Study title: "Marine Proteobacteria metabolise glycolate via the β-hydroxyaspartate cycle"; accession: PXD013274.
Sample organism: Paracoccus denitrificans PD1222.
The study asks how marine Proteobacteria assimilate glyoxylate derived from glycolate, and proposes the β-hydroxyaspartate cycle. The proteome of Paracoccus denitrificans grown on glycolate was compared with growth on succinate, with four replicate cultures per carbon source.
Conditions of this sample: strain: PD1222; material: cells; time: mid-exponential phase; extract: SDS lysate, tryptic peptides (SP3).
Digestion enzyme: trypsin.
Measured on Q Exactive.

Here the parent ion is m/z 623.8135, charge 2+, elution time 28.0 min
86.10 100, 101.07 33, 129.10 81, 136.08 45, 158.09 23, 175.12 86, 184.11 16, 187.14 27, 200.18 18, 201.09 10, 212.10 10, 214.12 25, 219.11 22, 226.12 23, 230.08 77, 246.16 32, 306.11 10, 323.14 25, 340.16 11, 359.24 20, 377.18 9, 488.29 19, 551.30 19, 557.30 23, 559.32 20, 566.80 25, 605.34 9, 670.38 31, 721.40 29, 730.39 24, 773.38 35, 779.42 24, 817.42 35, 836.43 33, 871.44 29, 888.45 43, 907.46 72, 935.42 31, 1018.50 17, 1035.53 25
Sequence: NPQADVAYNVR [0.99]
Chemical formula: C53H83N17O18
Theoretical neutral mass: 1245.6102 Da
Share of listed intensity explained: 38%
Cleavages seen: 7 of 10
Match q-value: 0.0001
Neutral mass: 1245.612 Da
Stretches of unproven order: V6-A7, Y8-V10
Fragment ions: [(101.07, "imm(Q)"), (136.08, "imm(Y)"), (158.09, "y1-NH3"), (175.12, "y1"), (184.11, "a2"), (212.10, "b2"), (323.14, "b3-NH3"), (340.16, "b3"), (377.18, "internal-YNV"), (551.30, "y4"), (566.80, "y10^2+"), (721.40, "y6"), (836.43, "y7"), (907.46, "y8"), (1018.50, "y9-NH3"), (1035.53, "y9")]